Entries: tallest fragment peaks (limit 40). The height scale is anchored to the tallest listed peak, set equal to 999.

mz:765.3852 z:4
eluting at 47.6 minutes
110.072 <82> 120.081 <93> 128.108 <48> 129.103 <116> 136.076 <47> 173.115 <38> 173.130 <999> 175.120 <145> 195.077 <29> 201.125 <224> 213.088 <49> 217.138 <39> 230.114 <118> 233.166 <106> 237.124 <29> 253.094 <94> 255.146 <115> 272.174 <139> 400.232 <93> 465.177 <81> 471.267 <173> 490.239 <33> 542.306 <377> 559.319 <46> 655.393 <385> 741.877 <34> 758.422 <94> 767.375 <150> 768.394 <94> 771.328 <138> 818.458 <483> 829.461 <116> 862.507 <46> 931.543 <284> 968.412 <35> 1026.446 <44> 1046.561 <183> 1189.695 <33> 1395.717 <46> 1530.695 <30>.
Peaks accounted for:
| m/z | ion |
|---|---|
| 173.130 | internal TV-CO |
| 818.458 | y7 |
| 655.393 | y6 |
| 542.306 | y5 |
| 931.543 | y8 |
| 201.125 | internal TV |
| 1046.561 | y9 |
| 471.267 | y4 |
| 175.120 | y1 |
| 272.174 | y2 |
| 255.146 | y2-NH3 |
| 253.094 | internal DH |
| 120.081 | immonium F |
| 400.232 | y3 |
| 110.072 | immonium H |
| 465.177 | internal PDHD |
| 213.088 | internal PD |
| 136.076 | immonium Y |
| 1395.717 | y12 |
| 741.877 | y13++ |
Leading candidate: SFAHTKTVTSSAVC[+57.0215]VSPDHDIYLAAQPR
Confidence in the match: fairly high, 90%
PTMs: carbamidomethylation on C14
Monoisotopic mass: 3057.4978 Da
Precursor mass error: +4.5 ppm
Intensity explained: 75%
Backbone bonds with an ion: 11 of 27
From protein: Kelch repeat and BTB domain-containing protein 7 (KBTBD7, Q8WVZ9)
Position in protein: 375-402
Protein's organism: Homo sapiens
Precursor neutral mass: 3057.512 Da
Stretches of unproven order: S1-V15, P17-H19

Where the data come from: Sample organism: Homo sapiens. Fragmentation technique: HCD.